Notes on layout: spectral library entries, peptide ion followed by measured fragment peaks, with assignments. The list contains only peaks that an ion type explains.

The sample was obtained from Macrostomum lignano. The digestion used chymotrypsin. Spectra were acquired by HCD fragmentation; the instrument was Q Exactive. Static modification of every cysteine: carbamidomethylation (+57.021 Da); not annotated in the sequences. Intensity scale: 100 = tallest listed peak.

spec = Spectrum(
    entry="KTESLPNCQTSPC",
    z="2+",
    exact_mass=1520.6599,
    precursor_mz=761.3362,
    peaks={133.043: (2, "imm C(cam)"), 157.097: (2, "int(SP-28)"), 179.048: (24, "y1"), 185.092: (3, "int(SP)"), 212.103: (2, "int(PN)"), 230.150: (1, "b2"), 276.101: (100, "y2"), 289.096: (2, "int(CQ)"), 318.130: (1, "int(TES)"), 359.191: (1, "b3"), 363.133: (10, "y3"), 372.133: (5, "int(PNC)"), 500.192: (5, "int(PNCQ)"), 531.313: (2, "a5"), 541.297: (5, "b5-18"), 559.308: (11, "b5"), 601.239: (2, "int(PNCQT)"), 688.272: (3, "int(PNCQTS)"), 770.405: (1, "b7"), 963.365: (3, "y8"), 1058.489: (2, "b9"), 1141.528: (1, "b10-18"), 1159.538: (1, "b10"), 1228.561: (3, "b11-18"), 1246.571: (5, "b11")}
)
Confidence in the match: confident

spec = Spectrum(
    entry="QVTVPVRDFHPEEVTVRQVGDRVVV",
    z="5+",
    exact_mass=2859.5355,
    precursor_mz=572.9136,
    peaks={101.071: (11, "a1"), 110.072: (58, "imm H"), 120.081: (7, "imm F"), 173.129: (81, "int(VT-28)"), 183.113: (100, "int(VT-18)"), 199.108: (27, "int(PE-28)"), 200.139: (25, "a2"), 201.123: (16, "int(VT)"), 210.124: (14, "b2-18"), 211.108: (6, "b2-17"), 217.155: (3, "y2"), 227.103: (21, "int(PE)"), 228.135: (5, "b2"), 257.139: (5, "int(FH-28)"), 285.134: (20, "int(FH)"), 311.172: (7, "b3-18"), 312.155: (18, "b3-17"), 356.146: (9, "int(PEE)"), 410.240: (5, "b4-18"), 439.247: (13, "b8-18^2+"), 455.214: (2, "int(PEEV)"), 468.256: (11, "int(PVRD)"), 472.324: (12, "y4"), 512.783: (9, "b9-18^2+"), 561.312: (73, "y15^3+"), 569.312: (46, "prec-18^5+"), 569.513: (66, "prec-17^5+"), 569.713: (38, "prec-17^5+ M+1"), 569.912: (16, "prec-17^5+ M+2"), 570.114: (10, "prec-17^5+ M+3"), 581.312: (19, "b10-18^2+"), 606.999: (5, "y16^3+"), 614.362: (16, "y11^2+"), 644.373: (7, "y6"), 656.022: (9, "y17^3+"), 663.896: (18, "y12^2+"), 728.418: (53, "y13^2+"), 752.385: (22, "int(PVRDFH)"), 783.932: (4, "y14-18^2+"), 784.435: (4, "y14-18^2+ M+1"), 792.939: (39, "y14^2+"), 811.771: (45, "y21^3+"), 841.465: (49, "y15^2+"), 871.497: (4, "y8"), 878.475: (4, "y23^3+"), 1024.550: (4, "b9-18")}
)
Confidence in the match: confident

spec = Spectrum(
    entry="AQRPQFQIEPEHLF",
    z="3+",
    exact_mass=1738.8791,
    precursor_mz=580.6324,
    peaks={101.071: (16, "imm Q"), 102.055: (12, "imm E"), 110.072: (46, "imm H"), 112.087: (4, "imm R-17"), 120.081: (100, "imm F"), 166.086: (36, "y1"), 183.076: (8, "b2-17"), 200.103: (11, "b2"), 209.092: (3, "int(EP-18)"), 214.155: (3, "int(QI-28)"), 215.139: (5, "int(IE-28)"), 223.155: (7, "int(HL-28)"), 226.118: (12, "int(PQ)"), 227.103: (5, "int(EP)"), 242.150: (3, "int(QI)"), 243.134: (5, "int(IE)"), 249.098: (4, "int(EH-18)"), 251.150: (19, "int(HL)"), 254.161: (5, "int(RP)"), 267.109: (8, "int(EH)"), 276.134: (8, "int(QF)"), 279.170: (4, "y2"), 291.161: (8, "b5^2+"), 321.666: (6, "y5^2+"), 356.182: (3, "b6-17^2+"), 356.204: (18, "b3"), 364.161: (25, "int(PEH)"), 364.695: (12, "b6^2+"), 380.192: (3, "int(EHL)"), 416.229: (22, "y3"), 420.212: (6, "b7-17^2+"), 428.724: (18, "b7^2+"), 477.245: (17, "int(PEHL)"), 485.267: (3, "b8^2+"), 493.202: (3, "int(EPEH)"), 624.314: (3, "y5-18"), 642.324: (30, "y5"), 700.389: (15, "a6"), 728.384: (17, "b6"), 753.355: (13, "y6-18"), 771.366: (3, "y6"), 828.448: (8, "a7"), 856.442: (29, "b7"), 884.450: (5, "y7"), 941.531: (6, "a8"), 969.523: (3, "b8"), 995.479: (3, "y8-17")}
)
Confidence in the match: confident

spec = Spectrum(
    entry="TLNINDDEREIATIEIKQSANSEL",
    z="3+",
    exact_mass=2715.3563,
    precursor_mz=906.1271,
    peaks={101.071: (6, "imm Q"), 102.055: (5, "imm E"), 132.102: (8, "y1"), 184.072: (1, "int(NS-18)"), 186.087: (1, "int(AN)"), 187.144: (100, "a2"), 189.087: (6, "int(SE-28)"), 197.129: (7, "b2-18"), 199.072: (3, "int(SE-18)"), 200.139: (13, "int(LN-28)"), 202.082: (3, "int(NS)"), 215.139: (26, "b2"), 216.098: (2, "int(QS)"), 217.082: (11, "int(SE)"), 228.134: (7, "int(LN)"), 242.186: (2, "int(IK)"), 243.134: (18, "y2-18"), 261.144: (2, "y2"), 301.187: (2, "a3"), 311.171: (1, "b3-18"), 312.155: (1, "b3-17"), 313.114: (1, "int(NSE-18)"), 329.182: (19, "b3"), 330.165: (2, "y3-18"), 331.125: (2, "int(NSE)"), 342.177: (1, "int(NIN)"), 344.182: (2, "int(TIE)"), 348.176: (2, "y3"), 401.178: (1, "int(DER)"), 414.271: (3, "a4"), 415.227: (2, "int(KQSA)"), 442.267: (4, "b4"), 592.268: (1, "b10-17^2+"), 600.778: (3, "b10^2+"), 734.358: (3, "b13-18^2+"), 743.363: (1, "b13^2+"), 858.429: (1, "y8-18"), 876.443: (4, "y8"), 989.526: (2, "y9"), 1118.570: (2, "y10"), 1138.051: (1, "y20^2+"), 1200.544: (1, "b10"), 1251.616: (1, "y22^2+"), 1313.625: (1, "b11"), 1384.672: (2, "b12")}
)
Confidence in the match: confident